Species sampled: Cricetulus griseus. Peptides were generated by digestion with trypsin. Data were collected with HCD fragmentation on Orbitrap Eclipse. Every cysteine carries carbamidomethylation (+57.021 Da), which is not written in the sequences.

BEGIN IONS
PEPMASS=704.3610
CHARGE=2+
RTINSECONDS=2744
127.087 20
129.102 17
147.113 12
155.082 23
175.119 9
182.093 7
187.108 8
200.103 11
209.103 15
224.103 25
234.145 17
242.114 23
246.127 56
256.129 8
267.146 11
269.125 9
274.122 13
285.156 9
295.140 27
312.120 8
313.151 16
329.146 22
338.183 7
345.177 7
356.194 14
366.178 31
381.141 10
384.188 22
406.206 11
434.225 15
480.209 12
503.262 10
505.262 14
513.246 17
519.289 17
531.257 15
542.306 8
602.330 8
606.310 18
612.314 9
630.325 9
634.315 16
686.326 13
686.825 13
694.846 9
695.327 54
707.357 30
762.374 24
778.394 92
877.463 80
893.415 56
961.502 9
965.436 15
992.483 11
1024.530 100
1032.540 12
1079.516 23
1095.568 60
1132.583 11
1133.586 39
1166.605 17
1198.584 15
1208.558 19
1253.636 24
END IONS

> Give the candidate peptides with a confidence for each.
1. GPSAAFVATTAAESK	0.99

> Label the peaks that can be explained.
147.113 y1
234.145 y2
434.225 y4
505.262 y5
606.310 y6
707.357 y7
778.394 y8
877.463 y9
1024.530 y10
1095.568 y11
1166.605 y12
1253.636 y13
155.082 b2
242.114 b3
313.151 b4
384.188 b5
531.257 b6
630.325 b7
129.102 y1-H2O
345.177 y3-H2O
224.103 b3-H2O
295.140 b4-H2O
366.178 b5-H2O
513.246 b6-H2O
612.314 b7-H2O
127.087 a2
285.156 a4
356.194 a5
503.262 a6
602.330 a7
256.129 PSA internal

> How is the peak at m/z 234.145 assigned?
The ion y2 accounts for m/z 234.145: the last 2 residues (SK), charge 1+.